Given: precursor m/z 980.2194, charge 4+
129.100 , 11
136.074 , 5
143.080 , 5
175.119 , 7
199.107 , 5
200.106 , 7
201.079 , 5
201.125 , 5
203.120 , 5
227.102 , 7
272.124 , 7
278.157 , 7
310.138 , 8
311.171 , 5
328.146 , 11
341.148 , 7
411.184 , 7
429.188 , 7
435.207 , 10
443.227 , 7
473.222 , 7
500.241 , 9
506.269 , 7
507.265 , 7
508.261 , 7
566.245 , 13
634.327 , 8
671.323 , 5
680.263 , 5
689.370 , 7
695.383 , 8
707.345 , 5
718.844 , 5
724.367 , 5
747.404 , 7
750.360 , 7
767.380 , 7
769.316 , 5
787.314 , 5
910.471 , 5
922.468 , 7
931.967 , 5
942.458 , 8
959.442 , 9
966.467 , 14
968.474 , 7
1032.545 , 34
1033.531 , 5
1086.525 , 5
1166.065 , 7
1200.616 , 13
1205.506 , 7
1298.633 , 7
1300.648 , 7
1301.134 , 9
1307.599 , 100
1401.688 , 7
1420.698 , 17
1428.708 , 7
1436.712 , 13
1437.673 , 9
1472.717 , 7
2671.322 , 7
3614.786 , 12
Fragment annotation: 175.12 y1 | 272.12 internal GVD | 435.21 y3 | 566.25 y4 | 959.44 b10 | 966.47 y8 | 1307.60 y11
Shortlist:
  ASMPETTALGAAM[Oxidation]AAGAAHGVDVWSLKPEDLSTVMMER (doubtful)
  ASM[Oxidation]PETTALGAAMAAGAAHGVDVWSLKPEDLSTVMMER (doubtful)
The site of the modification is ambiguous.

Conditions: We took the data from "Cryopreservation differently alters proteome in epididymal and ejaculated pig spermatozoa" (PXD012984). Taxon: Sus scrofa domesticus. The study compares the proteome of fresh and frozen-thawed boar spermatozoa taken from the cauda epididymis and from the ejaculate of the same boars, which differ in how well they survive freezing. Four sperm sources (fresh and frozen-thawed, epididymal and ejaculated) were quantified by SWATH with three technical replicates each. Conditions of this sample: material: spermatozoa. Protease for the digest: trypsin. The measurements were made on TripleTOF 5600.